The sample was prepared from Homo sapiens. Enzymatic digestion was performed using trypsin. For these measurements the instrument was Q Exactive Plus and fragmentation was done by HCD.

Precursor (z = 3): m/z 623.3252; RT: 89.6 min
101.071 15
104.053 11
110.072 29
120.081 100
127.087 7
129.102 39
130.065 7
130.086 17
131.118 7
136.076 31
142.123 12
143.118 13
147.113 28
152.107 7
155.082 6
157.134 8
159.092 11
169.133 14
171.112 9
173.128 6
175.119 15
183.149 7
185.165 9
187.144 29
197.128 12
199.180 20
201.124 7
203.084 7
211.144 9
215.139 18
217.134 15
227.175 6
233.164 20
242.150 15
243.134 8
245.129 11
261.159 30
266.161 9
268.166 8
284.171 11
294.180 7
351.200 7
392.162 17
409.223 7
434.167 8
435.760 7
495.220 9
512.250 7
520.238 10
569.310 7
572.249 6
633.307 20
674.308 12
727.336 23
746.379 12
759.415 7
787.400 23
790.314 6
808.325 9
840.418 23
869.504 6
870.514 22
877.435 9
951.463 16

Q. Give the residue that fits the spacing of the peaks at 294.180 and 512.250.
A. A gap of 218.070 fits tryptophan (W) with dioxidation, residue mass 218.069.

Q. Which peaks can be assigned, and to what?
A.
| m/z | ion |
|---|---|
| 147.113 | y1 |
| 294.180 | y2 |
| 512.250 | y3 |
| 727.336 | y5 |
| 840.418 | y6 |
| 520.238 | b4 |
| 674.308 | b6 |
| 787.400 | b7 |
| 129.102 | y1-H2O |
| 130.086 | y1-NH3 |
| 495.220 | y3-NH3 |
| 951.463 | y7-NH3 |
| 268.166 | internal PGI |
| 434.167 | internal SQW[+31.9898] |
| 101.071 | Imm-Q |
| 120.081 | Imm-F |
| 159.092 | Imm-W |

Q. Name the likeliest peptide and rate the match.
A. DKFEPGILQLSQW[+31.9898]FK [high, 90%]

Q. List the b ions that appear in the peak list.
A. b4, b6 and b7.

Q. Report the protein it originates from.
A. Prostaglandin reductase 2 (PTGR2, Q8N8N7), residues 294 to 308.

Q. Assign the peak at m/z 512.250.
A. What appears at m/z 512.250 is y3, namely the last 3 residues (WFK), charge 1+.